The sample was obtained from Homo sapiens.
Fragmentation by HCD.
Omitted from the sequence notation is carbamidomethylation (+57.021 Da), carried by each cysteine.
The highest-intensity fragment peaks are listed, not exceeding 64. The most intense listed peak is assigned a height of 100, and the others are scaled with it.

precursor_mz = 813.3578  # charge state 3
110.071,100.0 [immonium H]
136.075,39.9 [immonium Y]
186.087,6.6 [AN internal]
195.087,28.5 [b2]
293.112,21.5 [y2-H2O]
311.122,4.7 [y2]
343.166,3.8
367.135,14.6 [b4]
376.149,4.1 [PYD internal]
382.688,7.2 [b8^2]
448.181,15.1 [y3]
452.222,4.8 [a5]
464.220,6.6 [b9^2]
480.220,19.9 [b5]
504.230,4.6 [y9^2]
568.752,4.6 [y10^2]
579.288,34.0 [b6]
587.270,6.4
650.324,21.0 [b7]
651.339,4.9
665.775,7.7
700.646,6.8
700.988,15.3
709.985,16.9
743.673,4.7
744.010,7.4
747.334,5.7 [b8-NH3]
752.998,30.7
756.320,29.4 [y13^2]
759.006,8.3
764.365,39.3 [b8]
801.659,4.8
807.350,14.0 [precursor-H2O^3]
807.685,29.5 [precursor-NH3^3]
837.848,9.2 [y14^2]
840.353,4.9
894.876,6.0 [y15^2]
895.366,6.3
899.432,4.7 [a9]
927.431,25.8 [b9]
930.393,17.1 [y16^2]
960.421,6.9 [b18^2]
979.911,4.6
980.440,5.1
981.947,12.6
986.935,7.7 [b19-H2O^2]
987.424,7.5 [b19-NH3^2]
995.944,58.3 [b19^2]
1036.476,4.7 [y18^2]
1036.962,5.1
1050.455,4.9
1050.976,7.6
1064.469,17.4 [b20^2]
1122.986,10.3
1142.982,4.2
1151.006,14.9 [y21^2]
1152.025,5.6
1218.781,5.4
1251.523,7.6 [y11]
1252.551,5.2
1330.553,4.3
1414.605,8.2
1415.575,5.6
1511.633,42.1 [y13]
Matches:
- HGGDLVANYPYDETRSGSAHEY (confident, 99%)
Chemical formula: C105H148N30O38
Calculated mass: 2437.0571 Da
Precursor error: -2.3 ppm
Intensity explained: 76%
Source protein: Carboxypeptidase E (CPE, P16870)
Residues: 248-269
Observed mass: 2437.052 Da